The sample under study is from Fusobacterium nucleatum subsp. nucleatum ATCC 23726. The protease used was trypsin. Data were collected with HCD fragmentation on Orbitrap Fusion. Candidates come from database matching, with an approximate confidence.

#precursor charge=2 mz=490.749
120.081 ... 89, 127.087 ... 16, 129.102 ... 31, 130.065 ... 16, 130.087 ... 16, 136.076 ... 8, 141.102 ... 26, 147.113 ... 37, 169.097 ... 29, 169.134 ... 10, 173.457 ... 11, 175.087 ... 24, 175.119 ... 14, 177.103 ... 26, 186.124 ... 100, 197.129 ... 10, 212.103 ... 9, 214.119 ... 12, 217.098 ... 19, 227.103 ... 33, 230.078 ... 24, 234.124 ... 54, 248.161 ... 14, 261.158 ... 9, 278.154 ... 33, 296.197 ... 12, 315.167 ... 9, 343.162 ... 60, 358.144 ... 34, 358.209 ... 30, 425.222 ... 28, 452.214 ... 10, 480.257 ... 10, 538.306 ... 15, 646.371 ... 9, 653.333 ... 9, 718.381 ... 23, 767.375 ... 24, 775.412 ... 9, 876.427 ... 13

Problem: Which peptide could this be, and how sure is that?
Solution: NVNDLFMK - 99%

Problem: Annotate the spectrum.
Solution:
immonium F: 120.08
y1-H2O: 129.10
y1-NH3: 130.09
y1: 147.11
a2: 186.12
b2: 214.12
y2: 278.15
int NDL: 343.16
y3: 425.22
y4: 538.31
y5: 653.33
y6: 767.38

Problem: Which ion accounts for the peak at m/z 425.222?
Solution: The ion at m/z 425.222 is y3, corresponding to the last 3 residues (FMK), charge 1+.

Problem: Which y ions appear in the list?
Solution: y1, y2, y3, y4, y5 and y6.

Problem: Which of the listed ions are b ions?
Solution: b2.

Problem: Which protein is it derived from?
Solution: Organic solvent tolerance protein OstA (HMPREF0397_0253, D5RAL8), residues 787 to 794.